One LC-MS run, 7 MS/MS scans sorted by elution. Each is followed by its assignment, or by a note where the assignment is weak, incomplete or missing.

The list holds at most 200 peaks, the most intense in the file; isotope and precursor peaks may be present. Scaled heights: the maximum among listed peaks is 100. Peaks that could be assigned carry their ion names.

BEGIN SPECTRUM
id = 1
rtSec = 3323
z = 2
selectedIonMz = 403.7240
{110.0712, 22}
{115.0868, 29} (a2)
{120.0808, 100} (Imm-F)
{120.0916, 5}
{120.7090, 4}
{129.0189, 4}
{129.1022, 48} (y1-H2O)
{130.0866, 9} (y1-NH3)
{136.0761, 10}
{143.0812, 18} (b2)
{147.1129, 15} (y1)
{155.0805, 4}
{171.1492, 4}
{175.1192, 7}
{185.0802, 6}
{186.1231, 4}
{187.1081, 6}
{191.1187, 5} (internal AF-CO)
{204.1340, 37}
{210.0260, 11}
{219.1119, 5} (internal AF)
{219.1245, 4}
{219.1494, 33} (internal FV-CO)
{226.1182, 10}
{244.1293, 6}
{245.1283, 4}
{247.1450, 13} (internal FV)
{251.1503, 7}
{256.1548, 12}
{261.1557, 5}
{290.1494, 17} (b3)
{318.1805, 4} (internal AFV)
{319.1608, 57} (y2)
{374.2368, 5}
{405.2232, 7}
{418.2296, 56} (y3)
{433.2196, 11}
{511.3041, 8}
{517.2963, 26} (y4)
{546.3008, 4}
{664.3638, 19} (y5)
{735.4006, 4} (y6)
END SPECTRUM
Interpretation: AAFVVD[Carbamidomethyl]K
Match confidence: 0.55
Close rivals: AAFVVDK[Carbamidomethyl] (0.20); another sequence or form (0.25)
The doubt is over which residue is modified.

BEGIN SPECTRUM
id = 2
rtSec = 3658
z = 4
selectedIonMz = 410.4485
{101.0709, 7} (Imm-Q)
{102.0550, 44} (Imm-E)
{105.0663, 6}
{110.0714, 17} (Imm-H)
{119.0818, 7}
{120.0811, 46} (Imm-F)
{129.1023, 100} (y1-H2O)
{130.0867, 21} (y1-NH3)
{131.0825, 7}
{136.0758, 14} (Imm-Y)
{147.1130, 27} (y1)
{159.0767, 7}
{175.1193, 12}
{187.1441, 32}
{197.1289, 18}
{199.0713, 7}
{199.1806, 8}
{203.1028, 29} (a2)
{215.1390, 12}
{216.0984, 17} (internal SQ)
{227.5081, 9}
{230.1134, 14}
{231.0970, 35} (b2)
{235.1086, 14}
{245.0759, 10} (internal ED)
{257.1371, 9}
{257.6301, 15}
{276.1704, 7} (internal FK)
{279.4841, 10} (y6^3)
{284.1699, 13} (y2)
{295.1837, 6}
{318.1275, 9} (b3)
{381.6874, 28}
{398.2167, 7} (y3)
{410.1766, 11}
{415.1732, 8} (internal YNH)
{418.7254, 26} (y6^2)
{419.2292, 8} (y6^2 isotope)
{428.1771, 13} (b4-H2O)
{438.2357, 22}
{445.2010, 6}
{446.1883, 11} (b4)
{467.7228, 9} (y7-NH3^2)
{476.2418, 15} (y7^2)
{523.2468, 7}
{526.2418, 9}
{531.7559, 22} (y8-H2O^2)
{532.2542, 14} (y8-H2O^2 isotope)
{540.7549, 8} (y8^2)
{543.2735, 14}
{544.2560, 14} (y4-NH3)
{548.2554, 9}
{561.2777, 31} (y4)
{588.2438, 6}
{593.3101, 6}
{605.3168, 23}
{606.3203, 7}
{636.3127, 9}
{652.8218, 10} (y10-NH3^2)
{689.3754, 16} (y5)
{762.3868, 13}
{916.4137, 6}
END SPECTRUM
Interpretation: TQ[Deamidated]SQIEDFKYNHK
Match confidence: 0.85
Close rivals: TQSQ[Deamidated]IEDFKYNHK (0.15)
The doubt is over which residue is modified.
Cleavages seen: 11 of 12
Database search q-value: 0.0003

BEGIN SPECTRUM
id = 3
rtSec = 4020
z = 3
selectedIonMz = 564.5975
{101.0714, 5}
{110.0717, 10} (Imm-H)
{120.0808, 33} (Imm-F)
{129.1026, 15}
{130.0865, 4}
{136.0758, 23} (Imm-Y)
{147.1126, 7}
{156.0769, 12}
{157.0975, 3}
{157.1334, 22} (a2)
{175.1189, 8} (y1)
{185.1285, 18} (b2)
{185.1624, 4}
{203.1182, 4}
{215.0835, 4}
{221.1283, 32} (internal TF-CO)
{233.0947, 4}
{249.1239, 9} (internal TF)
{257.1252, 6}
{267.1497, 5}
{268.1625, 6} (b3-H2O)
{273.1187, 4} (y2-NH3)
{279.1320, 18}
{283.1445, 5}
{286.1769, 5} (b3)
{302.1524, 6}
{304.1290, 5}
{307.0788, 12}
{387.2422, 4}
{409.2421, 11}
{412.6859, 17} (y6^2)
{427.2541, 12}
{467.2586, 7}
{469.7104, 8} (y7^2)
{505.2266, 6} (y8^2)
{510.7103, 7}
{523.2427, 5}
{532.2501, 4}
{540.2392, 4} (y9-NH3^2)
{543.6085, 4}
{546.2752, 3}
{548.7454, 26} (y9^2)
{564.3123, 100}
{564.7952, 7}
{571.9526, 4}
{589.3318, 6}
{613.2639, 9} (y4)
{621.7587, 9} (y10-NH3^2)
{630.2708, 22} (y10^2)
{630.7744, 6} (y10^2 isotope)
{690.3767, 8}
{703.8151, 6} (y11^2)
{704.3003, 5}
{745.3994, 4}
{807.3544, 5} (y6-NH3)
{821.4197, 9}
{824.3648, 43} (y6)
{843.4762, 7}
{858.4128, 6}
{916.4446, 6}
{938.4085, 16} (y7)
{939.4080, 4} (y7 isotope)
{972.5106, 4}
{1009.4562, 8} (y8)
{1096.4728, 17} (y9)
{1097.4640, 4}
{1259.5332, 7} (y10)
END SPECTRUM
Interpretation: LATFYSANPNH[Carbamidomethyl]EDR
Match confidence: 0.50
Close rivals: LATFYSANPNHE[Carbamidomethyl]DR (0.15); LATFYSANPNHED[Carbamidomethyl]R (0.05); another sequence or form (0.30)
The doubt is over which residue is modified.

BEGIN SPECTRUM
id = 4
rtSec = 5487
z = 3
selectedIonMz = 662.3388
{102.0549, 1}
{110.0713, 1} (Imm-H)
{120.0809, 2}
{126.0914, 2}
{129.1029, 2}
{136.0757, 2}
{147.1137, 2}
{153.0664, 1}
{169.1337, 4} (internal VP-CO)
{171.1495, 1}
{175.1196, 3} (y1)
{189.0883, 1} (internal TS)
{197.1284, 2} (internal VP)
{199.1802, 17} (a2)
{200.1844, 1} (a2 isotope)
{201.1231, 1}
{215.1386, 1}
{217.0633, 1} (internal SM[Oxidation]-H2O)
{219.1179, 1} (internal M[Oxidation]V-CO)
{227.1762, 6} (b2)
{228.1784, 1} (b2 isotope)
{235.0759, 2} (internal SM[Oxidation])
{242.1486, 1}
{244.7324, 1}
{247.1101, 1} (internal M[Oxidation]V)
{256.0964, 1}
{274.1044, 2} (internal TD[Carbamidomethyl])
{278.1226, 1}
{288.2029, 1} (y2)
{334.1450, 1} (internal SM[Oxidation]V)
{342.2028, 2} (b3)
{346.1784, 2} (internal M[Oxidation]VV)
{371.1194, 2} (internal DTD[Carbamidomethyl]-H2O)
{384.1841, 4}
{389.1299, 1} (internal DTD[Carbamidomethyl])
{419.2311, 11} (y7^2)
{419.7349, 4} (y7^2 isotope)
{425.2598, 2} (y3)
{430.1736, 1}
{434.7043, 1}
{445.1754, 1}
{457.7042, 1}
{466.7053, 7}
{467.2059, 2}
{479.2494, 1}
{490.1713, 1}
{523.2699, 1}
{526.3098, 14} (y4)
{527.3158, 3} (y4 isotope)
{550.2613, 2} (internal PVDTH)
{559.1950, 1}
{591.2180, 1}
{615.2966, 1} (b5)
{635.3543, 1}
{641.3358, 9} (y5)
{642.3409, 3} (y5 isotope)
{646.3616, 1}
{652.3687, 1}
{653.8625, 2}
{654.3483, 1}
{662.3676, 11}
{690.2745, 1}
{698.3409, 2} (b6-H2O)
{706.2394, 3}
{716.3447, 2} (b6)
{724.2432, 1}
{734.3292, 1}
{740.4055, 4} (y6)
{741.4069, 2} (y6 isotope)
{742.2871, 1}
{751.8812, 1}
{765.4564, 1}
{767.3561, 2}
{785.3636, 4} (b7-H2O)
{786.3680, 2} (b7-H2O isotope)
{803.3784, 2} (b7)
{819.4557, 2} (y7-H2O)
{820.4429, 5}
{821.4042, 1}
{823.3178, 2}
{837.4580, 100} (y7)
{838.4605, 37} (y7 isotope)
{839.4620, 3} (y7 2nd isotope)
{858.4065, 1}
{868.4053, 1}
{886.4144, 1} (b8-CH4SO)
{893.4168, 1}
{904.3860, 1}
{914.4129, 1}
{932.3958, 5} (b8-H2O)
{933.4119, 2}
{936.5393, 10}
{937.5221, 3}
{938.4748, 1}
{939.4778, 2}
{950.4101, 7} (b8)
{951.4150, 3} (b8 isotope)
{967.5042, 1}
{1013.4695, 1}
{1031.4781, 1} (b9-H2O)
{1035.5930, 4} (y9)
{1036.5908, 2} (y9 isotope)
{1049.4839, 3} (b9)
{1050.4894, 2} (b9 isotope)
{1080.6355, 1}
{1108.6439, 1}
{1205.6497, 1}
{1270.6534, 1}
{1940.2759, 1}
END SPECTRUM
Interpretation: LLDTD[Carbamidomethyl]TSM[Oxidation]VVPVDTHIR
Match confidence: 0.65
Close rivals: LLD[Carbamidomethyl]TDTSM[Oxidation]VVPVDTHIR (0.05); another sequence or form (0.30)
The doubt is over which residue is modified.

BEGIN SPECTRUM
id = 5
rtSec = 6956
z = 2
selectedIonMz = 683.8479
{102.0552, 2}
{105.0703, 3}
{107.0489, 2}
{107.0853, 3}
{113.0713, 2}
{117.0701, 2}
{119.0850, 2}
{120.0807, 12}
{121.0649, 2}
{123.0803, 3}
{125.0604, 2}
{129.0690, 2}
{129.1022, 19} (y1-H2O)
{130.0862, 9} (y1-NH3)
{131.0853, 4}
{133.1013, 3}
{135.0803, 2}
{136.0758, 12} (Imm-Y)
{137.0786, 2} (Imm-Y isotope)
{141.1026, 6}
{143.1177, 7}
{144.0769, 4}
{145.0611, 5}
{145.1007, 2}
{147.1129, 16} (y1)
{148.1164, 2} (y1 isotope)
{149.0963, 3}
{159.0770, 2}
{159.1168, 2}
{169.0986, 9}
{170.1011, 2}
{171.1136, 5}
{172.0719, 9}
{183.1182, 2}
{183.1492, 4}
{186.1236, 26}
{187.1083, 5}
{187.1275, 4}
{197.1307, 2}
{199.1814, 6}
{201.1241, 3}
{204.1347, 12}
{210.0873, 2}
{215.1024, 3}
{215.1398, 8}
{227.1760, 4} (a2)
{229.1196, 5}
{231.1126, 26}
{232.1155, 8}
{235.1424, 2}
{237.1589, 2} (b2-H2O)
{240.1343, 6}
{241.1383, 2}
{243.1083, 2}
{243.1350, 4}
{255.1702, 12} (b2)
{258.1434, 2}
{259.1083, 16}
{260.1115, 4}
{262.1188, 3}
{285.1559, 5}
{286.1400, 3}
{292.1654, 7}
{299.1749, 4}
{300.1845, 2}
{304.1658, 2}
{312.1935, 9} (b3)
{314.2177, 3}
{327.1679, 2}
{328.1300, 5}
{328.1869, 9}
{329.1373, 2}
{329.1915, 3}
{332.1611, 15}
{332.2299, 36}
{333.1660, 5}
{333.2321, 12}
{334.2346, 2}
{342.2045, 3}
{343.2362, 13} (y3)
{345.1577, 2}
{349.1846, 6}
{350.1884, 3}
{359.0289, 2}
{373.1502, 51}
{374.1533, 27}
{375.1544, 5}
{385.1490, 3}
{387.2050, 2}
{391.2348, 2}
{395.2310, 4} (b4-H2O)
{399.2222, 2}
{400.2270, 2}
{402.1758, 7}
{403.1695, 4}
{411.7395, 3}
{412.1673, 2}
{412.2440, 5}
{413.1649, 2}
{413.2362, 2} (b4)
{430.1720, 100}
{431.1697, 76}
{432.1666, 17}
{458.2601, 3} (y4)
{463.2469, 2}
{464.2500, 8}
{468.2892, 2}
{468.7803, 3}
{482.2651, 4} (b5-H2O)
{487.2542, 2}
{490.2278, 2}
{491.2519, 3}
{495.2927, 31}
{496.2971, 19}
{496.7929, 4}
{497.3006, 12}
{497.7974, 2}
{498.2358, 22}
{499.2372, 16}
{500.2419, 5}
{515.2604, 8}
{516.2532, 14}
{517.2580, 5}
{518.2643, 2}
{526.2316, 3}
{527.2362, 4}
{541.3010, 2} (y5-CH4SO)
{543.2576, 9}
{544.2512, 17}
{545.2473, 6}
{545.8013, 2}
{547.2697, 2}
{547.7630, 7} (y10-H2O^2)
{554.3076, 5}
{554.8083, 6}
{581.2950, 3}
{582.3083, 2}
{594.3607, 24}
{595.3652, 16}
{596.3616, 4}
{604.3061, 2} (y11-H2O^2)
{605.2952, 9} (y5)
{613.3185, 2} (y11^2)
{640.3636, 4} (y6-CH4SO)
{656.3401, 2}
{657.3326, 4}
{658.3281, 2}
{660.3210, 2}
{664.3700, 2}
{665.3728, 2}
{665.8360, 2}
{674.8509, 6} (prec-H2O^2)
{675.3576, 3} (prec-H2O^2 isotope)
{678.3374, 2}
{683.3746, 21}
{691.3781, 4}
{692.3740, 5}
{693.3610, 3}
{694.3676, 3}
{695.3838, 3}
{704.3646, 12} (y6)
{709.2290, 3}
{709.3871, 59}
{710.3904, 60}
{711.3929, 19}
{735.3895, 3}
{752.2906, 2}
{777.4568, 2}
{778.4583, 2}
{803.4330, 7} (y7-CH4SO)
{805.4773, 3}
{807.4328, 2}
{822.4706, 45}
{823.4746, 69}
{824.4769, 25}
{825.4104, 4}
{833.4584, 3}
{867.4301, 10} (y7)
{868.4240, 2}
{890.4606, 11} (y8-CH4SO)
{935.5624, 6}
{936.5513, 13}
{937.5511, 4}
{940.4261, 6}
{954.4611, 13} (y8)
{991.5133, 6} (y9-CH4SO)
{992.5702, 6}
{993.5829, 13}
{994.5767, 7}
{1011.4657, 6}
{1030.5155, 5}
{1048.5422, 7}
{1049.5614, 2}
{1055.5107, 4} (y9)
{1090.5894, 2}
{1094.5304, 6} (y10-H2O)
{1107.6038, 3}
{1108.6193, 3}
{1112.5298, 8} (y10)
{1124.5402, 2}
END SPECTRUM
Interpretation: [Formyl]-ILGTSYVM[Oxidation]DPVK
Match confidence: 0.35
Close rivals: another sequence or form (0.65)

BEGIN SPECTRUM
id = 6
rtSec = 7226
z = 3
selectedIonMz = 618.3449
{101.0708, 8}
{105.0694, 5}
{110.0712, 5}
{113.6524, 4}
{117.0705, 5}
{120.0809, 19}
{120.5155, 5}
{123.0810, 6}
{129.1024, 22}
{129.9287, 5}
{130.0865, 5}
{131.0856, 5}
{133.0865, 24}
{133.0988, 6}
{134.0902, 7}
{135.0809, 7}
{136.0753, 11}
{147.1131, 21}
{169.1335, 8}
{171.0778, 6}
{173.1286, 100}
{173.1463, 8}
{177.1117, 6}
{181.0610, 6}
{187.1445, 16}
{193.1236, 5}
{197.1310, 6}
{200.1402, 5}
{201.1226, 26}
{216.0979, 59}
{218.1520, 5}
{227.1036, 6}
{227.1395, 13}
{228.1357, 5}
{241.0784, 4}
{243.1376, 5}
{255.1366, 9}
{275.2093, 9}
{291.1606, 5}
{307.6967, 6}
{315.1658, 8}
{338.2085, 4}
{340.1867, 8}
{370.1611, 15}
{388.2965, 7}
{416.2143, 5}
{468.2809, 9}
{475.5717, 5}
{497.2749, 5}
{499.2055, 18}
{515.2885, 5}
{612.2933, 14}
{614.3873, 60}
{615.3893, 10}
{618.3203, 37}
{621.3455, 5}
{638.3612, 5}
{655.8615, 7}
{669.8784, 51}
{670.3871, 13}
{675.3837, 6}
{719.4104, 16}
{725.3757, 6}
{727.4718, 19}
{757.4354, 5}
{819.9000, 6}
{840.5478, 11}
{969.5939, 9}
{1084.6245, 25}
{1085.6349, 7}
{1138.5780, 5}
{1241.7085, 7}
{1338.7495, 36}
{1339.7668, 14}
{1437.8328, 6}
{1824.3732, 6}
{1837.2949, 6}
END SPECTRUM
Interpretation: no confident match

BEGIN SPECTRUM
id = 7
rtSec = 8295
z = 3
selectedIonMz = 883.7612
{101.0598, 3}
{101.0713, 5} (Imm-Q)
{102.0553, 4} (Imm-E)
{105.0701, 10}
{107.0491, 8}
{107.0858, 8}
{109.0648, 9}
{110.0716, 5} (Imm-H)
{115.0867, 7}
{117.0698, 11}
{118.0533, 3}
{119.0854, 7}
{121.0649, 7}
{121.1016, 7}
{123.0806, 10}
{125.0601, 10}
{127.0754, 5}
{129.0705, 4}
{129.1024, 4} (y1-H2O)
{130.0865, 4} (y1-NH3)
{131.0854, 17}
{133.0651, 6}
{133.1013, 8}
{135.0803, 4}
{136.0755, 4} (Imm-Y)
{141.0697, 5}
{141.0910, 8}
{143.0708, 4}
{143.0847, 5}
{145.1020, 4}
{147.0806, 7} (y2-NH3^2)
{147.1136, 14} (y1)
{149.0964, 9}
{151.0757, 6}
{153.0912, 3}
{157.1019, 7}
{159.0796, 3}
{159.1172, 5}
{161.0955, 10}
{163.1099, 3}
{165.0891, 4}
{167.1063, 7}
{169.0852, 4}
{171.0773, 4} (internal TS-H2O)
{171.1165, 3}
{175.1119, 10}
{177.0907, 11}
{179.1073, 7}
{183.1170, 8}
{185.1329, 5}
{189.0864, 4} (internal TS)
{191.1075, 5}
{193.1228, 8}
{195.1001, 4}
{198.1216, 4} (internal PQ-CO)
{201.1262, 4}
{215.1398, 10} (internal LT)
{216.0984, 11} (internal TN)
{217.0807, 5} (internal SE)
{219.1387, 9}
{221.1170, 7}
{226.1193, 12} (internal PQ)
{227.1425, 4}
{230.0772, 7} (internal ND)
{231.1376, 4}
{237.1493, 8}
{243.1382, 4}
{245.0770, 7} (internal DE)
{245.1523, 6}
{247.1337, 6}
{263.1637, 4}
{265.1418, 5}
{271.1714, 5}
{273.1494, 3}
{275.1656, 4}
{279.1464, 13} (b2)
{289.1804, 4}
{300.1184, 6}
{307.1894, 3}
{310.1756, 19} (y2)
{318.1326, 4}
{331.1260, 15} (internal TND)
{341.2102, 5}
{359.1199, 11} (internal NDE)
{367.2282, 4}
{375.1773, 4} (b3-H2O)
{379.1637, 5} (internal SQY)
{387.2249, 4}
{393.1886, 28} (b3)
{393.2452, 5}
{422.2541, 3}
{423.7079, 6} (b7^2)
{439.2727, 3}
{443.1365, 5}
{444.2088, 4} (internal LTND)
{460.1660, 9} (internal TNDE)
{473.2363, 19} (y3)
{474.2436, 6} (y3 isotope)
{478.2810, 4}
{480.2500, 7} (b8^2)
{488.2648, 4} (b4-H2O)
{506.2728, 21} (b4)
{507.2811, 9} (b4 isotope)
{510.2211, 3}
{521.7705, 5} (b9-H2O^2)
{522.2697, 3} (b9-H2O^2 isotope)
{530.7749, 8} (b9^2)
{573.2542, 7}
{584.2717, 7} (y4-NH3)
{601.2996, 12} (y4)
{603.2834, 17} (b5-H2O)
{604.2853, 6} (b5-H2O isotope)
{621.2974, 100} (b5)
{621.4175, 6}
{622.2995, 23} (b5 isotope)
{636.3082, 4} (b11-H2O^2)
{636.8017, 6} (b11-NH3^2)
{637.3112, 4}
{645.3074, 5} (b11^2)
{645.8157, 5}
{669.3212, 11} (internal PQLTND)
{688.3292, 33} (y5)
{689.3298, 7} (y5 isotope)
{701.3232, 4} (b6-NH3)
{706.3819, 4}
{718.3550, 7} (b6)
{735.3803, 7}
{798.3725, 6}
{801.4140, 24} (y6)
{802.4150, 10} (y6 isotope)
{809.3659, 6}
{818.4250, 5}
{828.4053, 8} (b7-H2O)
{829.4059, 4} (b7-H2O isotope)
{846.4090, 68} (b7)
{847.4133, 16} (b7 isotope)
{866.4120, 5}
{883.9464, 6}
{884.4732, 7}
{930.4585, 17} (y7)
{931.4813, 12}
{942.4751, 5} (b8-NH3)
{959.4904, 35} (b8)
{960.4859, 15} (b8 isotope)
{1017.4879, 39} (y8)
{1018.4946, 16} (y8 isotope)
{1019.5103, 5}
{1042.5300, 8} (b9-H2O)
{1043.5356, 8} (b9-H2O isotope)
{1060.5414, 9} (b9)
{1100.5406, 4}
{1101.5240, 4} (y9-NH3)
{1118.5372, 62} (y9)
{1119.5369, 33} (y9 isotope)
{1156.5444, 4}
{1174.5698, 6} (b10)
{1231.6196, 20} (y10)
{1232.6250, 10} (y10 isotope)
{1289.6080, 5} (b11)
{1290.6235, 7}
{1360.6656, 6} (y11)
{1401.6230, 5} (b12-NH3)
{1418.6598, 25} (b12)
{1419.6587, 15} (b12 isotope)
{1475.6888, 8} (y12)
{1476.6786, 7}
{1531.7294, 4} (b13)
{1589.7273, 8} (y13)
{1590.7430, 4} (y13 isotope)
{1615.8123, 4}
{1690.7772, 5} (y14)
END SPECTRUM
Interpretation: [Formyl]-LHNIDPQLTNDEITSELSQYYK
Match confidence: 0.85
Close rivals: another sequence or form (0.15)
Cleavages seen: 20 of 21
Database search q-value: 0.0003

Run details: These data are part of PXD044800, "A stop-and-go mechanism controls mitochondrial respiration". The origin of the sample is Saccharomyces cerevisiae. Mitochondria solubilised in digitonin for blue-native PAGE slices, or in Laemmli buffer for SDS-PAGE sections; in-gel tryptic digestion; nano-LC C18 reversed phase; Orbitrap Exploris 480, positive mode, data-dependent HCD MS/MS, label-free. Recorded for this sample: material: mitochondria. The peptides come from proteins digested with trypsin. Which instrument? Orbitrap Exploris 480.